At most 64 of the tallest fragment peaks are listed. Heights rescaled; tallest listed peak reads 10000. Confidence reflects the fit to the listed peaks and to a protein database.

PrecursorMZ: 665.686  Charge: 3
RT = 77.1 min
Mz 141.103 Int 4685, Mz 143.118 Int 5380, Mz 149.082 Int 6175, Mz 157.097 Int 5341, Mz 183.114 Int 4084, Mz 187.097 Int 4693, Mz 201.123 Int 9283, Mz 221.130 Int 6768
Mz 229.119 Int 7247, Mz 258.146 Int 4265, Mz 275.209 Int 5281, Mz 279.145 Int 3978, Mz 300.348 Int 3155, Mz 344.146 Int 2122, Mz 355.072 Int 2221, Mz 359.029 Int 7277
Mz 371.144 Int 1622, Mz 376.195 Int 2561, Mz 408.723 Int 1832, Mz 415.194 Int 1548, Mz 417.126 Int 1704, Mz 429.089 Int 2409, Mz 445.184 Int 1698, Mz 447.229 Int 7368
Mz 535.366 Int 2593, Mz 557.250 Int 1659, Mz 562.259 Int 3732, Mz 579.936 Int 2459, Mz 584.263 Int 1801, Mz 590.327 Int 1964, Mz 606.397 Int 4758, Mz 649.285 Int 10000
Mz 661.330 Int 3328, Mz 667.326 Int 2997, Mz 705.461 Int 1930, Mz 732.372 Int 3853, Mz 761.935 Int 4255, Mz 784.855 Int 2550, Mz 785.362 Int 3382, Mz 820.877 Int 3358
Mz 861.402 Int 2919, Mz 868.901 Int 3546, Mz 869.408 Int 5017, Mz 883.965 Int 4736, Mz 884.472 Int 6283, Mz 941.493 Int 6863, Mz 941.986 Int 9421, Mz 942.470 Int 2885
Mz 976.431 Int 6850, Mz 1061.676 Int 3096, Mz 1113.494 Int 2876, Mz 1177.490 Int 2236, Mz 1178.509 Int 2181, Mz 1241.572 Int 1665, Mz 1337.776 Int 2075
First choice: IDDEGQFEKDLVAFLKK
Reliability: secure, 99%
PTMs: none
Calculated monoisotopic mass: 1994.0361 Da
Bond coverage: 11 of 16
Protein: Nucleoplasmin-like domain-containing protein (PF3D7_0813300, C0H4U4)
Position in protein: 254-270
Residues whose order the peaks leave open: G5-Q6, F7-E8, K9-D10, F14-L15
Fragment assignments:
Mz 141.103 Int 4685 unknown, Mz 143.118 Int 5380 unknown, Mz 149.082 Int 6175 unknown, Mz 157.097 Int 5341 unknown, Mz 183.114 Int 4084 unknown, Mz 187.097 Int 4693 unknown, Mz 201.123 Int 9283 a2, Mz 221.130 Int 6768 unknown
Mz 229.119 Int 7247 b2, Mz 258.146 Int 4265 unknown, Mz 275.209 Int 5281 y2, Mz 279.145 Int 3978 unknown, Mz 300.348 Int 3155 unknown, Mz 344.146 Int 2122 b3, Mz 355.072 Int 2221 unknown, Mz 359.029 Int 7277 unknown
Mz 371.144 Int 1622 unknown, Mz 376.195 Int 2561 unknown, Mz 408.723 Int 1832 unknown, Mz 415.194 Int 1548 unknown, Mz 417.126 Int 1704 int. DDEG, Mz 429.089 Int 2409 unknown, Mz 445.184 Int 1698 unknown, Mz 447.229 Int 7368 unknown
Mz 535.366 Int 2593 y4, Mz 557.250 Int 1659 unknown, Mz 562.259 Int 3732 unknown, Mz 579.936 Int 2459 unknown, Mz 584.263 Int 1801 unknown, Mz 590.327 Int 1964 unknown, Mz 606.397 Int 4758 y5, Mz 649.285 Int 10000 unknown
Mz 661.330 Int 3328 unknown, Mz 667.326 Int 2997 unknown, Mz 705.461 Int 1930 y6, Mz 732.372 Int 3853 unknown, Mz 761.935 Int 4255 y13++, Mz 784.855 Int 2550 unknown, Mz 785.362 Int 3382 unknown, Mz 820.877 Int 3358 unknown
Mz 861.402 Int 2919 unknown, Mz 868.901 Int 3546 unknown, Mz 869.408 Int 5017 unknown, Mz 883.965 Int 4736 y15++, Mz 884.472 Int 6283 y15++ M+1, Mz 941.493 Int 6863 y16++, Mz 941.986 Int 9421 unknown, Mz 942.470 Int 2885 unknown
Mz 976.431 Int 6850 unknown, Mz 1061.676 Int 3096 y9, Mz 1113.494 Int 2876 unknown, Mz 1177.490 Int 2236 b10, Mz 1178.509 Int 2181 unknown, Mz 1241.572 Int 1665 unknown, Mz 1337.776 Int 2075 y11

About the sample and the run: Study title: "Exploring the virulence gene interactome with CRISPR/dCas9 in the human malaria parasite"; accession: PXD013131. Sample: Plasmodium falciparum 3D7. Experimental condition: strain: 3D7. The protein sample was treated with trypsin for digestion. Fragment spectra were generated by HCD and measured on Q Exactive HF-X.